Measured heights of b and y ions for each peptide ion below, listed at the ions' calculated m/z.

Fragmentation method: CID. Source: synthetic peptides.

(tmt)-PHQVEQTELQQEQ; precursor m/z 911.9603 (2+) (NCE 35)
```text
404.178/30 y3
464.282/40 b2
474.759/20 b6++
525.282/10 b7++
532.236/30 y4
589.804/150 b8++
592.340/50 b3
645.320/50 y5
646.346/140 b9++
691.409/90 b4
710.375/310 b10++
774.363/480 y6
820.451/130 b5
838.926/999 b12++
875.411/20 y7
948.510/110 b6
1003.469/30 y8
1049.558/70 b7
1132.512/30 y9
1178.600/220 b8
1291.684/310 b9
1419.743/220 b10
1547.802/30 b11
```

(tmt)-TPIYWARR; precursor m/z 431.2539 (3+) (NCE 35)
```text
175.119/310 y1
201.632/30 y3++
294.672/120 y4++
331.220/300 y2
376.204/360 y5++
402.257/380 y3
481.271/280 y7++
541.355/999 b3
559.321/689 b7++
588.336/110 y4
704.418/300 b4
751.400/20 y5
890.497/50 b5
961.537/20 y7
```

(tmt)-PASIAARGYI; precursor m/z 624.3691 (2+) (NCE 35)
```text
295.165/50 y2
325.685/10 y6++
352.187/30 y3
382.227/10 y7++
398.260/240 b2
448.779/999 b7++
461.261/10 y9++
477.290/200 b8++
485.292/290 b3
508.288/90 y4
558.822/749 b9++
579.325/160 y5
598.376/370 b4
650.362/250 y6
669.413/460 b5
740.450/370 b6
763.446/180 y7
850.478/380 y8
896.552/10 b7
921.515/230 y9
953.573/10 b8
1116.636/20 b9
```

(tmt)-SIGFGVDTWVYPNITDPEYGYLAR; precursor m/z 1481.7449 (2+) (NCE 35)
```text
487.308/10 b3
579.325/10 y5
634.376/20 b4
691.398/40 b5
742.388/110 y6
790.466/40 b6
905.493/280 b7
968.484/999 y8
1006.541/50 b8
1083.510/30 y9
1087.016/10 y18++
1165.060/70 y20++
1184.558/40 y10
1192.620/120 b9
1238.595/20 y21++
1291.688/250 b10
1297.642/20 y11
1411.685/30 y12
1454.752/220 b11
1508.738/200 y13
1551.804/10 b12
1665.847/10 b13
1671.801/130 y14
1770.870/40 y15
1778.932/20 b14
1956.949/30 y16
1995.006/180 b16
```

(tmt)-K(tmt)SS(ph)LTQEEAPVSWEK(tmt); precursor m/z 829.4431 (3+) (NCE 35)
```text
294.218/10 b1++
346.202/20 y3++
376.276/390 y1
389.718/20 y4++
421.233/20 b3++
439.253/20 y5++
477.775/20 b4++
487.779/140 y6++
505.318/160 y2
523.298/40 y7++
528.299/50 b5++
587.428/150 b1
592.328/110 b6++
652.340/50 y9++
656.849/160 b7++
674.460/110 b2
691.398/240 y3
716.370/160 y10++
721.371/460 b8++
756.889/999 b9++
766.893/300 y11++
778.430/509 y4
805.416/440 b10++
841.458/80 b3
854.950/100 b11++
877.498/90 y5
898.466/60 b12++
950.451/30 y14++
954.543/30 b4
974.551/909 y6
991.505/60 b13++
1045.588/250 y7
1055.590/140 b5
1174.631/120 y8
1183.649/40 b6
1303.673/70 y9
1312.691/30 b7
1431.732/40 y10
1441.734/30 b8
1512.771/20 b9
1532.779/20 y11
1645.864/20 y12
```

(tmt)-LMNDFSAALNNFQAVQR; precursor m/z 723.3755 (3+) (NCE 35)
```text
301.174/28 y5++
303.178/464 y2
343.254/366 b1
374.709/28 y6++
402.246/394 y3
431.730/28 y7++
473.283/999 y4
474.295/197 b2
488.752/98 y8++
545.294/169 y9++
580.812/155 y10++
588.338/197 b3
601.342/662 y5
616.331/98 y11++
659.847/169 y12++
703.365/211 b4
733.381/788 y13++
748.410/507 y6
790.894/84 y14++
847.916/127 y15++
850.433/239 b5
862.453/352 y7
913.436/98 y16++
937.465/141 b6
976.496/563 y8
1008.502/324 b7
1079.539/408 b8
1089.580/155 y9
1160.617/42 y10
1192.623/225 b9
1306.666/84 b10
1567.778/42 b12
```

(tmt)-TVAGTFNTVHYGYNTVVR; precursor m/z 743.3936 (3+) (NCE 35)
```text
274.187/20 y2
331.218/70 b1
373.256/40 y3
376.208/50 y6++
430.286/100 b2
474.303/50 y4
501.323/90 b3
554.780/869 y9++
558.345/60 b4
588.346/120 y5
604.315/70 y10++
629.343/849 b10++
654.838/70 y11++
659.393/240 b5
710.875/629 b11++
711.860/230 y12++
751.410/90 y6
785.394/120 y13++
806.461/250 b6
808.431/999 y7
820.917/70 b13++
835.918/20 y14++
864.429/40 y15++
877.939/100 b14++
899.947/70 y16++
920.504/190 b7
928.462/70 b15++
949.481/70 y17++
971.495/929 y8
977.997/130 b16++
1021.552/220 b8
1027.531/250 b17++
1108.553/739 y9
1120.620/539 b9
1207.622/80 y10
1257.679/20 b10
1308.670/20 y11
1422.712/20 y12
```

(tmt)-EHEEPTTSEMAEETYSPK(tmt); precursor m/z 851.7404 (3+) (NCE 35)
```text
376.276/110 y1
377.682/10 b4++
473.328/529 y2
496.272/10 b2
560.361/330 y3
625.314/20 b3
635.293/120 b9++
700.814/100 b10++
723.424/240 y4
736.332/180 b11++
754.357/80 b4
800.854/180 b12++
801.382/150 y12++
824.472/160 y5
865.375/160 b13++
900.432/10 y14++
915.899/250 b14++
952.457/10 b6
953.514/80 y6
997.430/270 b15++
1040.946/999 b16++
1053.505/10 b7
1082.557/50 y7
1153.594/20 y8
1269.580/20 b9
1400.620/20 b10
1471.657/20 b11
```

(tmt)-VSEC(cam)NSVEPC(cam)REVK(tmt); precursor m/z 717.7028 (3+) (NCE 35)
```text
302.697/11 y3++
329.239/158 b1
376.276/221 y1
380.748/42 y4++
416.271/63 b2
460.763/11 y5++
475.344/231 y2
509.289/988 y6++
545.313/189 b3
573.811/63 y7++
604.387/189 y3
623.345/63 y8++
666.861/74 y9++
705.344/74 b4
723.882/32 y10++
760.488/42 y4
774.361/74 b11++
803.898/400 y11++
819.387/105 b5
838.882/221 b12++
868.419/116 y12++
888.416/210 b13++
906.419/147 b6
911.935/999 y13++
920.518/21 y5
1005.487/158 b7
1017.571/158 y6
1134.530/610 b8
1146.614/42 y7
1245.682/11 y8
```

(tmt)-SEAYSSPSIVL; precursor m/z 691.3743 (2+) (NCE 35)
```text
231.170/250 y2
446.245/62 b2
517.282/125 b3
528.339/874 y5
615.371/187 y6
680.345/312 b4
702.403/62 y7
767.377/250 b5
854.409/937 b6
1038.494/187 b8
1151.578/999 b9
```

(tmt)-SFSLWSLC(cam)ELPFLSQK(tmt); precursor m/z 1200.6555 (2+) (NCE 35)
```text
376.276/152 y1
464.271/51 b2
504.334/85 y2
551.303/152 b3
591.366/203 y3
664.387/220 b4
675.868/34 y9++
704.450/85 y4
775.926/17 y11++
850.466/271 b5
851.519/119 y5
868.966/51 y12++
925.508/85 y13++
937.498/254 b6
948.572/999 y6
969.024/51 y14++
1042.558/102 y15++
1050.582/135 b7
1061.656/203 y7
1190.698/68 y8
1210.613/85 b8
1339.655/305 b9
1350.729/220 y9
1452.740/423 b10
1463.813/169 y10
1550.845/254 y11
1696.861/51 b12
1736.924/135 y12
1809.945/85 b13
1850.008/17 y13
1937.040/17 y14
```

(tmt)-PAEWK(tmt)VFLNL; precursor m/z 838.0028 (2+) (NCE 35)
```text
327.223/20 b1
398.260/20 b2
481.815/20 y6++
506.297/30 y4
527.303/200 b3
535.824/110 b5++
574.855/10 y7++
585.358/290 b6++
605.366/40 y5
639.376/30 y8++
658.892/480 b7++
674.895/50 y9++
713.382/110 b4
715.434/899 b8++
772.456/999 b9++
962.624/70 y6
1070.640/40 b5
1148.703/80 y7
1169.708/90 b6
1277.745/50 y8
1316.777/60 b7
1348.783/10 y9
1429.861/20 b8
```